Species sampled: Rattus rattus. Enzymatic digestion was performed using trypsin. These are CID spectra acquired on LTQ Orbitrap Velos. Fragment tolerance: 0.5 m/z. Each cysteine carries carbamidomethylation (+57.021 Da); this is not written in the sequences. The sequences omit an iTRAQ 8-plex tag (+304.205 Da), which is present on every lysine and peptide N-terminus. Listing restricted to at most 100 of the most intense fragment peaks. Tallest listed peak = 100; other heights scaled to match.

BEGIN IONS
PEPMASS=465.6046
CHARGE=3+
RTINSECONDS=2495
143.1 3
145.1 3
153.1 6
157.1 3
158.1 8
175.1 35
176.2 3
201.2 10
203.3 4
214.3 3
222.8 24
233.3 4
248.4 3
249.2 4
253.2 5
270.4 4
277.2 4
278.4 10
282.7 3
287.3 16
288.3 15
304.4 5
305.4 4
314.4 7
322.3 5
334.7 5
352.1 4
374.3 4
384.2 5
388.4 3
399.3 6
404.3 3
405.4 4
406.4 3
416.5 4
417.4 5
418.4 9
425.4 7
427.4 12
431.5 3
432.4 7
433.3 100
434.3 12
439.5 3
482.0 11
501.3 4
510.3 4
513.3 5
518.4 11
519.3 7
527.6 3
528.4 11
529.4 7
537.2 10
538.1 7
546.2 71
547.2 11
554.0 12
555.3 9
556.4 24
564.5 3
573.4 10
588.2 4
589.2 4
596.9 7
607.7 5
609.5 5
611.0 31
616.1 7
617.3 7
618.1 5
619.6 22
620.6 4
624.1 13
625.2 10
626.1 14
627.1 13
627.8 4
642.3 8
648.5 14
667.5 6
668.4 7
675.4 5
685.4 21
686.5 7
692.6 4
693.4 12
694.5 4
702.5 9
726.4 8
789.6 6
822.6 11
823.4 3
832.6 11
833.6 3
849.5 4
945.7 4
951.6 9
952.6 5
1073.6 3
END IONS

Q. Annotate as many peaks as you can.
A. 433.3 is b1, 546.2 is b2, 175.1 is y1, 611.0 is b7++, 222.8 is y3++, 287.3 is y4++, 427.4 is y3-NH3, 693.4 is b3, 434.3 is b1 isotope, 822.6 is b4, 528.4 is b2-H2O, 518.4 is a2, 482.0 is y7++, 547.2 is b2 isotope, 573.4 is y4, 702.5 is y5, 951.6 is b5, 675.4 is b3-H2O, 952.6 is b5 isotope, 694.5 is b3 isotope, 405.4 is a1, 849.5 is y6, 823.4 is b4 isotope

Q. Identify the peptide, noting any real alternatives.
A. QLFEELRR - 0.99

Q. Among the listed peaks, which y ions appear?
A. y1, y3, y4, y5, y6 and y7.